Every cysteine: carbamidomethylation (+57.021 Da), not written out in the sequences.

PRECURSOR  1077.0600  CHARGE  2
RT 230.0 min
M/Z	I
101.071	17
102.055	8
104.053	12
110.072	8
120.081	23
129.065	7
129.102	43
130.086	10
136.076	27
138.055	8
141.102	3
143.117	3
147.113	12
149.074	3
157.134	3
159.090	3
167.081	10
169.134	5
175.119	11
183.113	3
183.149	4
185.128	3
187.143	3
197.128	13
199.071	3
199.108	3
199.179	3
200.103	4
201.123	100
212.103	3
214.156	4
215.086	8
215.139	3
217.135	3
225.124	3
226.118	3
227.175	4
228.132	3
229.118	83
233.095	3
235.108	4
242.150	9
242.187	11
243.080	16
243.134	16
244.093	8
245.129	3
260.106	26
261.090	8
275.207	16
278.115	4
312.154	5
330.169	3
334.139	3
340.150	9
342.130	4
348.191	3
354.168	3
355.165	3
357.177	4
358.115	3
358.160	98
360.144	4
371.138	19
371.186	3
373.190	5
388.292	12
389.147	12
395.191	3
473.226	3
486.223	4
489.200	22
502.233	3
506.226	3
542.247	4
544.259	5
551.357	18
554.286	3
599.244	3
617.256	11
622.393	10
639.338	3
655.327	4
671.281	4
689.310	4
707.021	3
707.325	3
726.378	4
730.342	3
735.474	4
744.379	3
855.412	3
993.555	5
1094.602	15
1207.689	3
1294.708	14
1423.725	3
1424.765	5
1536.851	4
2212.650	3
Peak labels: 101.07: immonium Q, 102.06: immonium E, 104.05: immonium M, 129.10: y1-H2O, 130.09: y1-NH3, 136.08: immonium Y, 147.11: y1, 157.13: internal-LA-CO, 185.13: internal-LA, 187.14: internal-LT-CO, 197.13: internal-LT-H2O, 201.12: a2, 214.16: internal-QI-CO, 215.14: internal-LT, 225.12: internal-LE-H2O, 229.12: b2, 233.10: internal-EM-CO, 235.11: internal-AY, 242.15: internal-QI, 242.19: internal-LK, 243.08: internal-EM-H2O, 243.13: internal-LE, 260.11: internal-MQ, 261.09: internal-EM, 275.21: y2, 330.17: a3, 340.15: b3-H2O, 348.19: internal-LAY, 358.16: b3, 371.14: internal-EMQ-H2O, 373.19: internal-MQI, 388.29: y3, 389.15: internal-EMQ, 473.23: internal-LTEE, 489.20: b4, 502.23: internal-LEMQ, 551.36: y4, 599.24: b5-H2O, 617.26: b5, 622.39: y5, 730.34: b6, 735.47: y6, 993.56: y8, 1094.60: y9, 1207.69: y10, 1294.71: y11, 1536.85: y13
Possible sequences:
#1 DLEMQIESLTEELAYLKK: near certain
Modifications: none; Elemental formula: C95H157N21O33S; Precursor mass error: +3.8 ppm; Matched intensity: 76%; Bond coverage: 15 of 17; Observed mass: 2152.105 Da; Order not shown by the fragments: D1-L2

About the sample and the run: Taxonomy: Homo sapiens. Conditions of this sample: material: primary fibroblasts; treatment: interleukin 1-beta; extract: cytoplasmic fraction; method: Q Exactive, data-dependent, label-free. Fragmentation technique: HCD.